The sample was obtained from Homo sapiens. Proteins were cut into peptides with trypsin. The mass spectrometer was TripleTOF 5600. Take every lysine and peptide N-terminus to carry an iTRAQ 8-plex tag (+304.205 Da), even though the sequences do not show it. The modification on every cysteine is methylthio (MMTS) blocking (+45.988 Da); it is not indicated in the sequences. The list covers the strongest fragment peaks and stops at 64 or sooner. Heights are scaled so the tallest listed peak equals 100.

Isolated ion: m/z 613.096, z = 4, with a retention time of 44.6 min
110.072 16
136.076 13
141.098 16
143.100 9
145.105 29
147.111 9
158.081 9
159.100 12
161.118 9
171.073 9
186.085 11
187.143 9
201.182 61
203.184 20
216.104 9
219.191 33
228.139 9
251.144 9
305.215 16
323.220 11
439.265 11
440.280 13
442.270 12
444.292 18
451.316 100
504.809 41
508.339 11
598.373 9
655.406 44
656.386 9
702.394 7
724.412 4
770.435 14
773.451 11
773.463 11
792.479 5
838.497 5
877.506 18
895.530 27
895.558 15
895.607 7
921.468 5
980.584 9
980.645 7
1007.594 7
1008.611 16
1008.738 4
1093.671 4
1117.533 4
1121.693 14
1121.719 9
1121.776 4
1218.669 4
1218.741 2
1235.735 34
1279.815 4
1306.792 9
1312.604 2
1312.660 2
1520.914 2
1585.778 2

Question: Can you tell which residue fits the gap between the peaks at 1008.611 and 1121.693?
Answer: The step is 113.082; leucine or isoleucine (L/I) has residue mass 113.084 and matches it.

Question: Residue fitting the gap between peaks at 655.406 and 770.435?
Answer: The interval measures 115.029 and matches aspartate (D), residue mass 115.027.

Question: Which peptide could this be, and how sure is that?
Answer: RVYATILNAGTNTDGFK
Match confidence: 99%
Could also be: none

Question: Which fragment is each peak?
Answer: {"Imm-Y": 136.076, "internal-NA": 186.085, "b5-18^2+": 439.265, "y1": 451.316, "b6^2+": 504.809, "y3": 655.406, "b11-17^2+": 724.412, "y4": 770.435, "b5": 895.530, "b6": 1008.611, "b7": 1121.693, "b8": 1235.735}

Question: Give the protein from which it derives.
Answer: Fatty acid synthase (FASN, P49327), residues 241 to 257.

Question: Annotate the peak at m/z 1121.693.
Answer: m/z 1121.693 represents b7, namely the first 7 residues (RVYATIL), charge 1+.